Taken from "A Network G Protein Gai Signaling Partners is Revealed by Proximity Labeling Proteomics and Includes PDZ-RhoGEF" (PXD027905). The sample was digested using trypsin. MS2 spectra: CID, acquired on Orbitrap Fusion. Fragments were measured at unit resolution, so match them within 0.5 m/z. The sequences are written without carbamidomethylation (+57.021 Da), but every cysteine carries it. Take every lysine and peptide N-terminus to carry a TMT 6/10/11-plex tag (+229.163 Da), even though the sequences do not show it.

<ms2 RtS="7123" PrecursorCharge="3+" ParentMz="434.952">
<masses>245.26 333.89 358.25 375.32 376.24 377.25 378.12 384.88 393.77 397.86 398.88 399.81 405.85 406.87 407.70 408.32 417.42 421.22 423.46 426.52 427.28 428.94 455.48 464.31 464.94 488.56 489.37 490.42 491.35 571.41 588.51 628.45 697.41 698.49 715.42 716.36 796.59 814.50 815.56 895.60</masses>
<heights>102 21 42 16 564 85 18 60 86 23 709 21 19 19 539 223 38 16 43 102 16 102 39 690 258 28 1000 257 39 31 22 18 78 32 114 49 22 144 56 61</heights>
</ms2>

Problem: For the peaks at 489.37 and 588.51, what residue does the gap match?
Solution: Difference 99.14, in line with valine (V) (residue mass 99.07).

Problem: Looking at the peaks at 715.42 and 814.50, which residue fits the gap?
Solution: Delta = 99.08; match: valine (V) (residue mass 99.07).

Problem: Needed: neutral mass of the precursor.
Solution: That works out to 1301.834 Da: (m/z − 1.00728) × 3.

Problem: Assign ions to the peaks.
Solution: 245.26 y2^2, 376.24 y1, 377.25 y1 iso1, 398.88 b6-H2O^2, 407.70 b6^2, 428.94 precursor-H2O^3, 455.48 b7-H2O^2, 464.31 b7^2, 489.37 y2, 490.42 y2 iso1, 571.41 y3-NH3, 588.51 y3, 697.41 b5-H2O, 698.49 b5-H2O iso1, 715.42 b5, 716.36 b5 iso1, 814.50 b6, 815.56 b6 iso1

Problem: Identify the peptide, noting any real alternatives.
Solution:
1) GISDLVLK (high)

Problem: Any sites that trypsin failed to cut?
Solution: None were missed.

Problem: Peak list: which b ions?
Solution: b5, b6 and b7.